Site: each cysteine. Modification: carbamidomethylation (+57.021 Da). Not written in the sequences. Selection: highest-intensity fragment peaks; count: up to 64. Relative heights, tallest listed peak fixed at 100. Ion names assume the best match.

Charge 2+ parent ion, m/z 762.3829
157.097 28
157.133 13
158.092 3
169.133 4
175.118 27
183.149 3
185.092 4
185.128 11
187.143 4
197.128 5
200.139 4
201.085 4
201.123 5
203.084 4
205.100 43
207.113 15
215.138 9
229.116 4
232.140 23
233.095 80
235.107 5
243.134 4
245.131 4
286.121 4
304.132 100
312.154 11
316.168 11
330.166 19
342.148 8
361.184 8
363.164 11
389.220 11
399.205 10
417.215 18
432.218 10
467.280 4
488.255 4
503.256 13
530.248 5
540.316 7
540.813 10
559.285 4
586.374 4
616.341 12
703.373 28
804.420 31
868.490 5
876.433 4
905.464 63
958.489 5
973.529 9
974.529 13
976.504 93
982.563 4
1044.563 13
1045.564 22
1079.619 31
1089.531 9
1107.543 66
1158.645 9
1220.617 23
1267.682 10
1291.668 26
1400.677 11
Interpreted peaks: y1 175.118; y2 232.140; y3 361.184; y4 432.218; y5 503.256; y6 616.341; y7 703.373; y8 804.420; y9 905.464; y10 976.504; y11 1107.543; y12 1220.617; y13 1291.668; b2 233.095; b3 304.132; b4 417.215; y1-NH3 158.092; y10-H2O 958.489; y11-H2O 1089.531; b3-H2O 286.121; b4-H2O 399.205; b5-H2O 530.248; a2 205.100; a4 389.220; int(AL-CO) 157.133; int(AL) 185.128; int(AE) 201.085; int(SL) 201.123; int(MA) 203.084; int(LM) 245.131; int(MAL) 316.168
Ranking: {"TMALMATTSLAAEGR": "99%"}
Modifications: none | Formula: C62H110N18O22S2 | Theoretical neutral mass: 1522.7483 Da | Error: +1.9 ppm | Share of listed intensity explained: 72% | Bond coverage: 13 of 14

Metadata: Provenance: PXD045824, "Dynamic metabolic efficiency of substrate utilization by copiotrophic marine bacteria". The study's record names Alteromonas macleodii and Ruegeria pomeroyi DSS-3. Recorded for this sample: strain: DSS-3; material: cells; medium: acetate. Digestion of the proteins employed trypsin. Measurements were performed with Orbitrap Fusion as the instrument.